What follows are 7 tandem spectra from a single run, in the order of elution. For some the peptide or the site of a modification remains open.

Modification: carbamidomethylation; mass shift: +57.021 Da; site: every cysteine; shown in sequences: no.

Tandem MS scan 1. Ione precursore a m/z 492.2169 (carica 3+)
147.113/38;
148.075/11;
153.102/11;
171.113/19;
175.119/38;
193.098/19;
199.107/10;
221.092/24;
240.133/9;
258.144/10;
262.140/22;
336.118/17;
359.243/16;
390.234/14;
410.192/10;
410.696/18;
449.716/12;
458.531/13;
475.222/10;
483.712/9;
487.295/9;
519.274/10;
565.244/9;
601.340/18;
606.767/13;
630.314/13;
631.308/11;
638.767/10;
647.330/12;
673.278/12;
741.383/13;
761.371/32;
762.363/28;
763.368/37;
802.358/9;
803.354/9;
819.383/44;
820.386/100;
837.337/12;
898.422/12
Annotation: 175.119 -> y1 +R, 359.243 -> y3 +AI, 487.295 -> y4 +Q, 601.340 -> y5 +N, 761.371 -> y6 +C, 898.422 -> y7 +H, 449.716 -> y7++, 565.244 -> y9++ +CA, 638.767 -> y10++ +M(ox), 458.531 -> y11+++ +P, 199.107 -> b2 +TP, 606.767 -> y10-CH4SO++, 171.113 -> a2
Call: TPM(ox)CAHCNQAIR
Confidence: 99%
Alternatives: -
Modified residues: oxidation on M3 | Share of listed intensity explained: 28% | Bonds covered: 9 of 11 | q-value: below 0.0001 | Order taken from the database: C4-A5, A10-I11

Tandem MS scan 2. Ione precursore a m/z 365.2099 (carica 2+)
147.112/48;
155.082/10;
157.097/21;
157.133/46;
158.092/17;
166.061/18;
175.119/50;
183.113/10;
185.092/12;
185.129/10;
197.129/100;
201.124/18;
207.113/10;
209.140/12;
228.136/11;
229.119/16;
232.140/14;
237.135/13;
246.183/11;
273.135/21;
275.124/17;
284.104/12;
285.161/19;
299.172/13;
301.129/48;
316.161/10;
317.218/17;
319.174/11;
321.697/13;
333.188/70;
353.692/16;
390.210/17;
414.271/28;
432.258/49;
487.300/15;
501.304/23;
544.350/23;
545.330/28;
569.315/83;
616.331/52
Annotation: 147.112 -> y1 +K, 317.218 -> y3 +GL, 414.271 -> y4 +P, 501.304 -> y5 +S, 616.331 -> y6 +D, 229.119 -> b2 +ID, 201.124 -> a2
Call: IDSPGLK
Confidence: 99%
Alternatives: -
Modified residues: none | Share of listed intensity explained: 19% | Bonds covered: 5 of 6 | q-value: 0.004 | Protein: Tight junction protein ZO-1 (Tjp1, A0A0G2K2P5) | Protein's organism: Rattus norvegicus | Order taken from the database: G5-L6

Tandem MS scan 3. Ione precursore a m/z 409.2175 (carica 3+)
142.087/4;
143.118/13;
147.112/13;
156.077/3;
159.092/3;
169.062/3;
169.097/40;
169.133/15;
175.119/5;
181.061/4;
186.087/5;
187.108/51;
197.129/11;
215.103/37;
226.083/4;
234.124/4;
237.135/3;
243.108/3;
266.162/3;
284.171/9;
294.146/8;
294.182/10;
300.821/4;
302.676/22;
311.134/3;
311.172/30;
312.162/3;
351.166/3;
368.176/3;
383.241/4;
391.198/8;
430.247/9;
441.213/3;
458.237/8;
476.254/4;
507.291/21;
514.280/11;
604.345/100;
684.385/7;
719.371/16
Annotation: 147.112 -> y1 +K, 284.171 -> y2 +H, 383.241 -> y3 +V, 514.280 -> y4 +M, 684.385 -> y6 +GI, 266.162 -> y2-H2O, 226.083 -> b2-H2O
Call: ENLGQGIMVHK
Confidence: 90%
Alternatives: -
Modified residues: none | Share of listed intensity explained: 10% | Bonds covered: 5 of 10 | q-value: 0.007 | Protein: Epoxide hydrolase 1 (Ephx1, P07687) | Protein's organism: Rattus norvegicus | Order taken from the database: E1-Q5, G6-I7

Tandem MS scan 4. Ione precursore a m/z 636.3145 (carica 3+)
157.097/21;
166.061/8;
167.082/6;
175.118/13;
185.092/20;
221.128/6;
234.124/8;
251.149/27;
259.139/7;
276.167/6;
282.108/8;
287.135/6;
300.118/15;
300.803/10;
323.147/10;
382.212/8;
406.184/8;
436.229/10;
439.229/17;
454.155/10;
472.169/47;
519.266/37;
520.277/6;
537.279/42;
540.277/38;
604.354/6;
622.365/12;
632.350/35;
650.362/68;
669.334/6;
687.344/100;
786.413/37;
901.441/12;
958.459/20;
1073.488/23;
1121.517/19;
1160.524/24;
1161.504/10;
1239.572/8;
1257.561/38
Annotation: 175.118 -> y1 +R, 276.167 -> y2 +T, 439.229 -> y3 +Y, 540.277 -> y4 +T, 687.344 -> y5 +F, 786.413 -> y6 +V, 901.441 -> y7 +D, 958.459 -> y8 +G, 1073.488 -> y9 +D, 1160.524 -> y10 +S, 1257.561 -> y11 +P, 251.149 -> b2 +IH, 436.229 -> b4 +GQ, 537.279 -> b5 +T, 650.362 -> b6 +I, 1121.517 -> b11, 259.139 -> y2-NH3, 669.334 -> y5-H2O, 1239.572 -> y11-H2O, 519.266 -> b5-H2O, 632.350 -> b6-H2O, 622.365 -> a6, 157.097 -> internal PS-CO, 167.082 -> internal PS-H2O, 185.092 -> internal PS, 282.108 -> internal PSD-H2O, 287.135 -> internal GQT, 300.118 -> internal PSD, 323.147 -> internal HGQ, 472.169 -> internal PSDGD
Call: IHGQTIPSDGDVFTYTR
Confidence: 99%
Alternatives: -
Modified residues: none | Share of listed intensity explained: 90% | Bonds covered: 14 of 16 | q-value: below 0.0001 | Protein: Aldehyde dehydrogenase, cytosolic 1 (Aldh1a7, P13601) | Protein's organism: Rattus norvegicus | Order taken from the database: I1-H2, G3-Q4

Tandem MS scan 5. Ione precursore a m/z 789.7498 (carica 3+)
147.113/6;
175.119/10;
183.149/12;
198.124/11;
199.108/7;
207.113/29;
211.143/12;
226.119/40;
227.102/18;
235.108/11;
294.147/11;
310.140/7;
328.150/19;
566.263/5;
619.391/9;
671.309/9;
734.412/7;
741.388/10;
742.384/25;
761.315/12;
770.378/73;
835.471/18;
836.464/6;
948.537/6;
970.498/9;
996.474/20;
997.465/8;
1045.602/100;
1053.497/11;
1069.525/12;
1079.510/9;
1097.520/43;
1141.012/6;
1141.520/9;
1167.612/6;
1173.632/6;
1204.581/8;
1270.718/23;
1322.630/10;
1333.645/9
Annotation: 175.119 -> y1 +R, 619.391 -> y5, 734.412 -> y6 +D, 835.471 -> y7 +T, 1045.602 -> y9 +PL, 1270.718 -> y11 +PQ, 671.309 -> b6, 770.378 -> b7 +V, 996.474 -> b9 +PE, 1097.520 -> b10 +T, 1322.630 -> b12 +PQ, 1079.510 -> b10-H2O, 742.384 -> a7, 1069.525 -> a10, 183.149 -> internal PL-CO, 198.124 -> internal PQ-CO, 199.108 -> internal TP, 211.143 -> internal PL, 226.119 -> internal PQ, 227.102 -> internal PE, 310.140 -> internal PET-H2O, 328.150 -> internal PET
Call: RAQEEGVPETPQPLTDAFLLR
Confidence: 99%
Alternatives: -
Modified residues: none | Share of listed intensity explained: 75% | Bonds covered: 9 of 20 | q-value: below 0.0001 | Protein: Alpha-tocopherol transfer protein (Ttpa, P41034) | Protein's organism: Rattus norvegicus | Order taken from the database: R1-G6, P8-E9, P11-Q12, P13-L14, A17-L20

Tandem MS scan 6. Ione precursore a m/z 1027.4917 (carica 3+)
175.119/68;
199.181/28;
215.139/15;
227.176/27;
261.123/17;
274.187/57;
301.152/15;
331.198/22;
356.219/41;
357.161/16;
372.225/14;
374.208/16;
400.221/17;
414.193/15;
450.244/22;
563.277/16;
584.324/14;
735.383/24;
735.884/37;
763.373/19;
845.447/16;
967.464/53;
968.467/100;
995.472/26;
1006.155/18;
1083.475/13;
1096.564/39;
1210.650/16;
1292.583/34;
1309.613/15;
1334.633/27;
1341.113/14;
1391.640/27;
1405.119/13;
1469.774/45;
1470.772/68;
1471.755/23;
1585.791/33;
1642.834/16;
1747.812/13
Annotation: 175.119 -> y1 +R, 1341.113 -> y21++, 301.152 -> b3 +KGD, 400.221 -> b4 +V, 563.277 -> b5 +Y, 1083.475 -> b10, 372.225 -> a4, 1006.155 -> parent-CH4SO+++
Call: KGDVYFNSGDLLM(ox)IDRENFIYFHDR
Confidence: 60%
Alternatives: -

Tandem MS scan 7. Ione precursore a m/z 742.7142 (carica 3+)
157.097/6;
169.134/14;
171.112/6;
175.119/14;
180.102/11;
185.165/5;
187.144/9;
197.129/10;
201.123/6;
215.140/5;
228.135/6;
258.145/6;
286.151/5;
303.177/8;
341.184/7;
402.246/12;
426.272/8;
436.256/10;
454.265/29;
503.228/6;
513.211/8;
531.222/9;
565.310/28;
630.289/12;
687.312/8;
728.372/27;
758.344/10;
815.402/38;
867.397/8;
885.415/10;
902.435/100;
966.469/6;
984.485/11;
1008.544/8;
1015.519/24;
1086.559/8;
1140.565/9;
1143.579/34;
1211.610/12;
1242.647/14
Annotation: 175.119 -> y1 +R, 303.177 -> y2 +Q, 402.246 -> y3 +V, 565.310 -> y4 +Y, 728.372 -> y5 +Y, 815.402 -> y6 +S, 902.435 -> y7 +S, 1015.519 -> y8 +I, 1086.559 -> y9 +A, 1143.579 -> y10 +G, 1242.647 -> y11 +V, 171.112 -> b2 +LG, 258.145 -> b3 +S, 454.265 -> b5 +PV, 885.415 -> b9, 984.485 -> b10 +V, 1140.565 -> b12 +VG, 1211.610 -> b13 +A, 286.151 -> y2-NH3, 436.256 -> b5-H2O, 867.397 -> b9-H2O, 966.469 -> b10-H2O, 426.272 -> a5, 157.097 -> internal VG, 169.134 -> internal PV-CO, 197.129 -> internal PV, 201.123 -> internal IS, 228.135 -> internal VQ, 341.184 -> internal GSPV, 531.222 -> internal PSCSV, 630.289 -> internal PSCSVV
Call: LGSPVPSCSVVGAISSYYVQR
Confidence: 99%
Alternatives: -
Modified residues: only the fixed ones | Share of listed intensity explained: 88% | Bonds covered: 15 of 20 | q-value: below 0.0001 | Protein: Xylulose kinase (Xylb, Q3MIF4) | Protein's organism: Rattus norvegicus | Order taken from the database: L1-G2, P4-V5, P6-S9

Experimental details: Sample from Rattus norvegicus. The study asks how long-term dietary disulfiram changes the liver proteome in relation to its anti-obesity effects. Male Sprague-Dawley rats were fed standard diet alone or supplemented with a low or high dose of disulfiram for 12 weeks (8 per group). Livers were analysed by label-free proteomics. Conditions of this sample: strain: Sprague-Dawley; material: liver; treatment: disulfiram; dose: 100 mg/kg body weight; medium: standard diet; time: 12 weeks. Protease used: trypsin. Instrument: Q Exactive (fragmentation by HCD).